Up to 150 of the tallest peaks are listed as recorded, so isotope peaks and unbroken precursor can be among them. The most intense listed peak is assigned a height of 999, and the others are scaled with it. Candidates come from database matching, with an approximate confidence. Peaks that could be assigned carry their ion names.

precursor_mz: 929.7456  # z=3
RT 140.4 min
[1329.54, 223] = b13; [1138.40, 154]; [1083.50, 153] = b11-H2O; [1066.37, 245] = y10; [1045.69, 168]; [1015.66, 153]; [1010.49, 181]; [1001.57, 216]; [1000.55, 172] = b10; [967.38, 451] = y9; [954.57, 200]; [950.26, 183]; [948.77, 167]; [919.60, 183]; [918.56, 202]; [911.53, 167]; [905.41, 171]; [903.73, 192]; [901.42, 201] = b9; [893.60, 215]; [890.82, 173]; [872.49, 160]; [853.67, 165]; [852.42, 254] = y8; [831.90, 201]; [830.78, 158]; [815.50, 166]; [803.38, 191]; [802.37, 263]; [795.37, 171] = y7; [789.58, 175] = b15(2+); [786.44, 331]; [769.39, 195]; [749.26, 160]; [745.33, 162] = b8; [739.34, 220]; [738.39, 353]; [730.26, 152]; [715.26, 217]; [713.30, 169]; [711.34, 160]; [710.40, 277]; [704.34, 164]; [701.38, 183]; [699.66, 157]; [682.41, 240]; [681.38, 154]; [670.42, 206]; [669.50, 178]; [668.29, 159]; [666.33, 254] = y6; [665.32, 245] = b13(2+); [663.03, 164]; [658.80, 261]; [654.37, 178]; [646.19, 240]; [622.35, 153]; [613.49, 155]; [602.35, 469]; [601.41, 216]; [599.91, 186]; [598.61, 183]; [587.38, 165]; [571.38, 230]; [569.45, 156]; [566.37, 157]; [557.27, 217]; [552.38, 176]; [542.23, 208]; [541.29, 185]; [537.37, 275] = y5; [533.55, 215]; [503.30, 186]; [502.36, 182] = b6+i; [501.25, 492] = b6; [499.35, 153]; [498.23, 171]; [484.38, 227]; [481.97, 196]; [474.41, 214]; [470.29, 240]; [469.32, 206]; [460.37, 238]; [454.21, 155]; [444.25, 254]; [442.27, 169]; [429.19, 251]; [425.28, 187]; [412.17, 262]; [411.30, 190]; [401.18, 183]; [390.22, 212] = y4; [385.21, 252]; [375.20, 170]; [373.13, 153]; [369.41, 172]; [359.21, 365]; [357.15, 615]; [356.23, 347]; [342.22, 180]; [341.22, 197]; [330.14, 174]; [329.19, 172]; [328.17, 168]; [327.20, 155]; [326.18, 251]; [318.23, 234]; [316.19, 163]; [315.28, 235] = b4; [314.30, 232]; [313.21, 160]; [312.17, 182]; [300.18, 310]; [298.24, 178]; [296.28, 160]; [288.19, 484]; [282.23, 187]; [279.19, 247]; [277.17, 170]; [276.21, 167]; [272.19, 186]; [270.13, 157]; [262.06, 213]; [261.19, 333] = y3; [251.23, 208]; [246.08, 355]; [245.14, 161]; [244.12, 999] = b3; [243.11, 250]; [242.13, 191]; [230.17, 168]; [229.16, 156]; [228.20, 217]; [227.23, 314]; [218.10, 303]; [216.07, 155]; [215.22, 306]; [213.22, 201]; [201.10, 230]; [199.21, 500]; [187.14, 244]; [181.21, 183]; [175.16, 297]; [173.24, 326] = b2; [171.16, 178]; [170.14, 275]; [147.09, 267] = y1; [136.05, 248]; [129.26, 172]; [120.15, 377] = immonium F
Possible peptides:
* DGAADAEDRVTIDFTGSVDGEEFEGGK | 99%
Mods: none; Formula: C116H175N31O49; Precursor error: -0.2 ppm; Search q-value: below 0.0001; Observed mass: 2786.215 Da; Order not shown by the fragments: D1-G2, D5-A6, E7-D8, T11-D13, F14-T15, G16-S17

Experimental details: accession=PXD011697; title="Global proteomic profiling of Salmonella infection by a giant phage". The origin of the sample is Salmonella phage SPN3US. Experimental condition: material: cells; medium: M9CA medium with glucose. Cleaved with trypsin. The instrument used was Orbitrap Fusion Lumos. Fragment masses are of low resolution, good to about 0.5 m/z.